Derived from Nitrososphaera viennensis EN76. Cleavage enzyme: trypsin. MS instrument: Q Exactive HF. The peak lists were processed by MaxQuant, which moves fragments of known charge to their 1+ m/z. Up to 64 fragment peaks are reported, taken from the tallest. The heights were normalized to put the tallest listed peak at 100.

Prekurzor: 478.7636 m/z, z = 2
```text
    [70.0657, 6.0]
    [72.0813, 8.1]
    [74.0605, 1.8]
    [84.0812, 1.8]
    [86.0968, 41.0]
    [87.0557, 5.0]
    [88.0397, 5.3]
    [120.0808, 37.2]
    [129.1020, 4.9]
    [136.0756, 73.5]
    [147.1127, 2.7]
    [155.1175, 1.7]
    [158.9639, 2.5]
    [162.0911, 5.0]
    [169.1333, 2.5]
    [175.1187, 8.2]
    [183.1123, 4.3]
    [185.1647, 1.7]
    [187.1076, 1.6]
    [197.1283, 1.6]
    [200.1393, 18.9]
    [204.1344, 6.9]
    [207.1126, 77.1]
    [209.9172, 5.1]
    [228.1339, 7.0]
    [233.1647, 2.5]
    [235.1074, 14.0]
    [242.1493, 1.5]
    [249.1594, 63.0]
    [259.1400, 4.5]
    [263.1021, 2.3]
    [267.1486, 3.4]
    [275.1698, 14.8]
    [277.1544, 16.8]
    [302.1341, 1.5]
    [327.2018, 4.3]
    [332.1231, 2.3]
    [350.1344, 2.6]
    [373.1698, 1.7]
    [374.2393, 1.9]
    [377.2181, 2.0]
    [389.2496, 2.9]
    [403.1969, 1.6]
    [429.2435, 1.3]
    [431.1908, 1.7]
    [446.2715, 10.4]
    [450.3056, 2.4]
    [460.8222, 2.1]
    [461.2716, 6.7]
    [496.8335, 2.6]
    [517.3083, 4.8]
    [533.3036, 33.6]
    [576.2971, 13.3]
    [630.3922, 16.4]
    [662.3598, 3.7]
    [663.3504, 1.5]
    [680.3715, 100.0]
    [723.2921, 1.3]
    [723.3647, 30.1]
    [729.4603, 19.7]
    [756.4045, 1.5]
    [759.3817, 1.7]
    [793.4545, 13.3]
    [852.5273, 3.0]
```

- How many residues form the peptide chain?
  It has 8 residues.

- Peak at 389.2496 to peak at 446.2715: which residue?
  It works out to 57.0219, which fits glycine (G) (residue mass 57.0215).

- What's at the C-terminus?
  Residue: arginine (R).

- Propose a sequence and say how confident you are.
  YLFSGITR
How sure: 99%

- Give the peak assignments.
  imm T 74.0605 | imm L/I 86.0968 | imm F 120.0808 | imm Y 136.0756 | y1 175.1187 | internal FS-CO 207.1126 | internal FS 235.1074 | a2 249.1594 | b2 277.1544 | y3 389.2496 | y4-NH3 429.2435 | y4 446.2715 | y5 533.3036 | y6-H2O 662.3598 | b6-H2O 663.3504 | y6 680.3715 | y7 793.4545

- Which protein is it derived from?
  Putative 3-octaprenyl-4-hydroxybenzoate carboxy-lyase (ubiD, A0A060HGZ2), residues 236 to 243.

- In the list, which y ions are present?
  y1, y3, y4, y5, y6 and y7.